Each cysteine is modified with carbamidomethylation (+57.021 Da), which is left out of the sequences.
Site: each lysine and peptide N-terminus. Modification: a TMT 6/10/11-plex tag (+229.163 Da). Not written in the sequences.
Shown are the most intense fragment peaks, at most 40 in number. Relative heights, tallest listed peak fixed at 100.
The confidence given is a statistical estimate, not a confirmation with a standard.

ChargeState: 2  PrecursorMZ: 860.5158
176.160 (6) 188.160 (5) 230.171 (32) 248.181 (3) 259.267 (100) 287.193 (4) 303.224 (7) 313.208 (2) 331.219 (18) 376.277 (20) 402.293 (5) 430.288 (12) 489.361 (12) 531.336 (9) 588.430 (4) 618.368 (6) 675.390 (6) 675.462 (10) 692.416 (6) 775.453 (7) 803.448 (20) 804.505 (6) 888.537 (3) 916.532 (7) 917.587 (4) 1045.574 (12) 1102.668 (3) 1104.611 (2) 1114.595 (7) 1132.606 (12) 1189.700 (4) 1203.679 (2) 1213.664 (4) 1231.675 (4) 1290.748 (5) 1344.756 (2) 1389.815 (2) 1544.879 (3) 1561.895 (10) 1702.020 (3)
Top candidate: TVTSGQLESVIK, 99%
Modified residues: only the fixed ones
Chemical formula: C70[13C]8H136N16[15N]2O24
Theoretical neutral mass: 1719.0184 Da
Mass error: -0.8 ppm
Explained intensity: 64%
Protein match: Phenylalanine--tRNA ligase beta subunit (pheT, P17922)
Protein positions: 726-737
Residues the ladder does not order: none
Peak assignments: 230.171 cleaved tag, 303.224 a_1, 331.219 b_1, 376.277 y_1, 402.293 a_2, 430.288 b_2, 489.361 y_2, 531.336 b_3, 588.430 y_3, 618.368 b_4, 675.390 b_5, 675.462 y_4, 775.453 a_6, 803.448 b_6, 804.505 y_5, 888.537 a_7, 916.532 b_7, 917.587 y_6, 1045.574 b_8, 1102.668 y_8, 1104.611 a_9, 1114.595 b_9-H2O, 1132.606 b_9, 1189.700 y_9, 1203.679 a_10, 1213.664 b_10-H2O, 1231.675 b_10, 1290.748 y_10, 1344.756 b_11, 1389.815 y_11

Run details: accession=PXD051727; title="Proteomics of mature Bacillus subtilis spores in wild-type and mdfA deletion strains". Species: Bacillus subtilis PY79. The sample: strain: PY79; material: mature spores; extract: high pH reversed-phase peptide fraction; fraction: 5. Digestion enzyme: trypsin. Note that the instrument was Orbitrap Fusion.